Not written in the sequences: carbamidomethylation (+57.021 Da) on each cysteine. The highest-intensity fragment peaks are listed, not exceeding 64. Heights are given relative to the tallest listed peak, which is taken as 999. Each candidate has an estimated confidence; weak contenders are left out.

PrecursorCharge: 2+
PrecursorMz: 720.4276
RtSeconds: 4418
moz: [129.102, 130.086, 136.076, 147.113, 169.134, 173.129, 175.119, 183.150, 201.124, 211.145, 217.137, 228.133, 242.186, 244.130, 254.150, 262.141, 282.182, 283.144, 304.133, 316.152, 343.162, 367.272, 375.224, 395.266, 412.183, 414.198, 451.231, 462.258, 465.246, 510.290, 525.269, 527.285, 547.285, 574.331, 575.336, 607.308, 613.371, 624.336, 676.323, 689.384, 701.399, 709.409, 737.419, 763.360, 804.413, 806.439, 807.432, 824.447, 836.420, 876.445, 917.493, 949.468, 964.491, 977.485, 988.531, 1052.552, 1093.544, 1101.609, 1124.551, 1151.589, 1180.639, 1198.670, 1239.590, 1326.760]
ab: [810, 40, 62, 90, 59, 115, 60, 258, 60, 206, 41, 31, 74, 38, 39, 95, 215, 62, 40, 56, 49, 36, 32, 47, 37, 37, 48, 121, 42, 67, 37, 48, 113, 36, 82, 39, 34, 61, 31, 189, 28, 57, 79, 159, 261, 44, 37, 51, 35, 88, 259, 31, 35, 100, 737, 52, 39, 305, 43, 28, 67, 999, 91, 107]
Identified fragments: {"y1": 147.113, "y2": 262.141, "y3": 375.224, "y4": 462.258, "y5": 575.336, "y6": 689.384, "y7": 804.413, "y8": 917.493, "y9": 988.531, "y10": 1101.609, "y11": 1198.670, "y12": 1326.760, "b2": 242.186, "y1-H2O": 129.102, "y1-NH3": 130.086, "y2-H2O": 244.130, "int LS-CO": 173.129, "int PL-CO": 183.150, "int LS": 201.124, "int PL": 211.145, "int NL": 228.133, "int PLA": 282.182, "int SID": 316.152, "int IDN": 343.162, "int PLAI": 395.266, "int AIDN": 414.198, "int PLAID": 510.290, "int PLAIDN": 624.336}
Top candidate: IKPLAIDNLSIDK
P(correct): 99%
Monoisotopic mass: 1438.8395 Da
Precursor mass error: +0.8 ppm
Explained intensity: 74%
Backbone bonds with an ion: 12 of 12
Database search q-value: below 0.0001
Precursor neutral mass: 1438.841 Da
Order not shown by the fragments: none

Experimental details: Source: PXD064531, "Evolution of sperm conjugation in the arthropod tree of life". Sample conditions: organism: Cuerna striata; material: spermatostyles (pooled from several males); extract: SDS-PAGE gel slice, in-gel tryptic digest; fraction: gel slice 2. The peptides come from proteins digested with trypsin. Instrument of acquisition: Orbitrap Fusion Lumos.